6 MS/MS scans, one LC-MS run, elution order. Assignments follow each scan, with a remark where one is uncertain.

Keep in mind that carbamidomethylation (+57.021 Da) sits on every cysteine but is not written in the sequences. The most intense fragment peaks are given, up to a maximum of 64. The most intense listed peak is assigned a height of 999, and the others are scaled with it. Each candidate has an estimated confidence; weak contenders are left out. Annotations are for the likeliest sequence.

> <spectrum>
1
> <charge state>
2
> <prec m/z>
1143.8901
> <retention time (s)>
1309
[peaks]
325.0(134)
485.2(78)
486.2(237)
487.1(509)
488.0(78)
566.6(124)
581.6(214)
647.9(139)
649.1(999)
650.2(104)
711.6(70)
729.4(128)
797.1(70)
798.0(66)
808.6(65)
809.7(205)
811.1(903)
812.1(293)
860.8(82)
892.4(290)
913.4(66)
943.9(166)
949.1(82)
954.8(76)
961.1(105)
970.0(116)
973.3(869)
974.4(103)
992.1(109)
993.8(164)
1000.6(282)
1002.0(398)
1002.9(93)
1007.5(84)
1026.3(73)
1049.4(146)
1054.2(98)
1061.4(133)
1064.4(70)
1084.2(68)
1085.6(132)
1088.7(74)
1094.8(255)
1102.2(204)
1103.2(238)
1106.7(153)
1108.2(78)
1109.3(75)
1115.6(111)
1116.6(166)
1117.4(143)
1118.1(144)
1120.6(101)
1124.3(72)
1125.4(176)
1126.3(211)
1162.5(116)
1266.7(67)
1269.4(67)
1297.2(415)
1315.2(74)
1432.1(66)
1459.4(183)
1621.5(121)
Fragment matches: none
Peptide call: no reliable match

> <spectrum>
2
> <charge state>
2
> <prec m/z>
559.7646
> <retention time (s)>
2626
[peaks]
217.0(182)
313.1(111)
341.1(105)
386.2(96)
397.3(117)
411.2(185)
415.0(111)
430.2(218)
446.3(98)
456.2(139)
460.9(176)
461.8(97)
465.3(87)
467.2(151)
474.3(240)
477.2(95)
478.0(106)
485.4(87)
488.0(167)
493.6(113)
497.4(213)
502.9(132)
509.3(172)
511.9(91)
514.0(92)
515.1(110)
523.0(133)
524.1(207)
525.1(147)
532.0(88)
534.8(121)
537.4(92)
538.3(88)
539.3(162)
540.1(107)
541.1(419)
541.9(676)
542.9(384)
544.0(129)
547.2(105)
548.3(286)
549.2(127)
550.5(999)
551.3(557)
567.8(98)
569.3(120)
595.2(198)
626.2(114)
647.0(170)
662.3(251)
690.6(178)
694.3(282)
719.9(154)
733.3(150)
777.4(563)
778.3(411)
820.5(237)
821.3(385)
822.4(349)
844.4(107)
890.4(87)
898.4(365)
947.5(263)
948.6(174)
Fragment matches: none
Peptide call: no confident match

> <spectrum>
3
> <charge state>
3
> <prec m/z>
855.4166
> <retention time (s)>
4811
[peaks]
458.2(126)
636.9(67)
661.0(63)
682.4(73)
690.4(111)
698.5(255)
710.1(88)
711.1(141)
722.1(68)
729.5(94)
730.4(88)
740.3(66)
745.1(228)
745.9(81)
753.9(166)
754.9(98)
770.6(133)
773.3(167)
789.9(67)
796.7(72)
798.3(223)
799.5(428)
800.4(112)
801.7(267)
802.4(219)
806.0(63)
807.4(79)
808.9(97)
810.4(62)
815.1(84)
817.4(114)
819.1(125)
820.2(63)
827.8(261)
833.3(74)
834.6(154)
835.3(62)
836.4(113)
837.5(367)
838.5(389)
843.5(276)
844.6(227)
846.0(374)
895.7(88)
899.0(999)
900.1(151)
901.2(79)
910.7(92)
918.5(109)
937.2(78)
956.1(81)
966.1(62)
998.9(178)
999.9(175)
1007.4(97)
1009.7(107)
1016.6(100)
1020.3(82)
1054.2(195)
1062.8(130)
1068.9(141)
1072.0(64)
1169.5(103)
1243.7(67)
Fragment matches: y7 729.5; y14 2+ 770.6; b16 2+ 918.5; b9-H2O 1007.4; b18-H2O 2+ 1009.7; y4 or b5 458.2; y12 2+ or b13 2+ 698.5; y18 2+ or b19 2+ 1054.2; b11 or y10 1169.5
Peptide call: IASADCFLFGSPEYNYSIATPLK
Certainty: 0.60

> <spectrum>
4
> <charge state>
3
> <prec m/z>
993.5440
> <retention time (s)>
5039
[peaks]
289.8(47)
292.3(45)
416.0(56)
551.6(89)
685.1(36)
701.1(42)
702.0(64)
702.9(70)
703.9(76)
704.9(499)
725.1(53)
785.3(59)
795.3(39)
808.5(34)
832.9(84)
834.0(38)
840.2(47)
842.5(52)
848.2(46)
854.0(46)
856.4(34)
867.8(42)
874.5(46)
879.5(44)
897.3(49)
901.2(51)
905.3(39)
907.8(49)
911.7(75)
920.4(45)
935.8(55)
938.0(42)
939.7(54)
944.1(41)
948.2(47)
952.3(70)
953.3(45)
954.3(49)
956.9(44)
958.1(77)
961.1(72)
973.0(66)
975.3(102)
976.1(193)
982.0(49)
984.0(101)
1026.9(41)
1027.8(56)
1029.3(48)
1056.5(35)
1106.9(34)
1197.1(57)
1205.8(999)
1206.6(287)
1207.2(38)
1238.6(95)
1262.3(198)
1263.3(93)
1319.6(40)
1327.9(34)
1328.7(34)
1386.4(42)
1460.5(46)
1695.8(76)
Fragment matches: none
Peptide call: unassigned

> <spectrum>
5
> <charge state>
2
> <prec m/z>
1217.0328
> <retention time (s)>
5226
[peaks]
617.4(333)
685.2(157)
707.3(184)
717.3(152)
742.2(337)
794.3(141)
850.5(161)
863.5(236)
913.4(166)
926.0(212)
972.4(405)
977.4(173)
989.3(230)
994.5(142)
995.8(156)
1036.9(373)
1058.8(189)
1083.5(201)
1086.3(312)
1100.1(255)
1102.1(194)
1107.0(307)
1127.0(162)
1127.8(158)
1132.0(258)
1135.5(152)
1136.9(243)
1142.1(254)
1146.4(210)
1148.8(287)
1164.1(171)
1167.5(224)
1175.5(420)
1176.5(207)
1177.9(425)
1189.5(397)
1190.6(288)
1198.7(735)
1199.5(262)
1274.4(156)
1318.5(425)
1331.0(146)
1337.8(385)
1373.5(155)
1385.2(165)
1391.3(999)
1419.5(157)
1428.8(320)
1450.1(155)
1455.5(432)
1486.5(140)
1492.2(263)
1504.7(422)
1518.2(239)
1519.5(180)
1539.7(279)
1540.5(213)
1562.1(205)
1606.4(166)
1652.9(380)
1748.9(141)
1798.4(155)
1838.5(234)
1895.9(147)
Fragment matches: y6 742.2; y8 +TE 972.4; y9 +Y 1135.5; y11 +SD 1337.8; y13 +SD 1539.7; y14 +I 1652.9; y13 isotope 1540.5
Peptide call: AWYQTMISDSDYTEFDVFSK
Certainty: 0.75

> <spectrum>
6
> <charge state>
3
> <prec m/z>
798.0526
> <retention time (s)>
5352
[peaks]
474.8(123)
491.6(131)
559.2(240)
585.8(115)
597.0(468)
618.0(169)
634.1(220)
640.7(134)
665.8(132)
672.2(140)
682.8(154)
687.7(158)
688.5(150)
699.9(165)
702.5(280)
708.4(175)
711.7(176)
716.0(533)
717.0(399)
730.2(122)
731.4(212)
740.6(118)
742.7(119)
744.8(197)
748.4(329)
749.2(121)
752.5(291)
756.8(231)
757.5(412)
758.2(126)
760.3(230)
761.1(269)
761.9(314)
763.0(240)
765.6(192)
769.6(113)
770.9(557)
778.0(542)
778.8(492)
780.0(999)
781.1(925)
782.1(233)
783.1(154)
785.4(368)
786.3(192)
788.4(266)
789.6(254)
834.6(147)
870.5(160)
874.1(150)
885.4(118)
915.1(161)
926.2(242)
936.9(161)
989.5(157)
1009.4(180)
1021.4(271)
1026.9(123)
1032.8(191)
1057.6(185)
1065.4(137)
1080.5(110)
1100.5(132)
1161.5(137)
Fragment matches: none
Peptide call: not identified

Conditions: The protein sample was treated with trypsin for digestion. Tandem mass spectra were obtained by CID. Expect fragment mass errors of up to 0.5 m/z.